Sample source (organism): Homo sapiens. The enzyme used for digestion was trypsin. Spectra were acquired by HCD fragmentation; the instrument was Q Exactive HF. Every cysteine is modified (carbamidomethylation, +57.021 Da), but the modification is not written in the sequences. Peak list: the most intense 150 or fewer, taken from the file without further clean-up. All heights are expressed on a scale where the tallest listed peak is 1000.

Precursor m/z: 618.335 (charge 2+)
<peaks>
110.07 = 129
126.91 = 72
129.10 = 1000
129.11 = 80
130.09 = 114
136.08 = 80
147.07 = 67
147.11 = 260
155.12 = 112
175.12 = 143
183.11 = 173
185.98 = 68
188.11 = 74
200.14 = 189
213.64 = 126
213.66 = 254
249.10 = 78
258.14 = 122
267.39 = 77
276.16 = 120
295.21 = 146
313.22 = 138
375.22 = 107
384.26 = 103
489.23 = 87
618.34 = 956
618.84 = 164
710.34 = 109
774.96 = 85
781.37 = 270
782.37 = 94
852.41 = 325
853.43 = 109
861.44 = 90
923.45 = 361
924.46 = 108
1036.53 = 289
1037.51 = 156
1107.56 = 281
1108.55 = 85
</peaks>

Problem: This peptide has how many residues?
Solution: A total of 12 residues.

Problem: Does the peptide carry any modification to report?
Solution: Nope.

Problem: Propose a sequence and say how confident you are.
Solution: KALAAAGYDVEK
Posterior probability: 0.99

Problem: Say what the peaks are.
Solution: 147.11 [y1+] | 276.16 [y2+] | 375.22 [y3+] | 710.34 [y6+] | 781.37 [y7+] | 852.41 [y8+] | 923.45 [y9+] | 1036.53 [y10+] | 1107.56 [y11+] | 200.14 [b2+] | 313.22 [b3+] | 384.26 [b4+] | 861.44 [b9+] | 129.10 [y1-H2O+] | 130.09 [y1-NH3+] | 258.14 [y2-H2O+] | 183.11 [b2-NH3+] | 295.21 [b3-H2O+] | 618.34 [prec++] | 136.08 [imm(Y)] | 618.84 [prec++ isotope] | 782.37 [y7+ isotope] | 924.46 [y9+ isotope]

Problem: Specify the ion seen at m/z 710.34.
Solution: The peak at m/z 710.34 comes from y6+, that is, the last 6 residues (GYDVEK), charge 1+.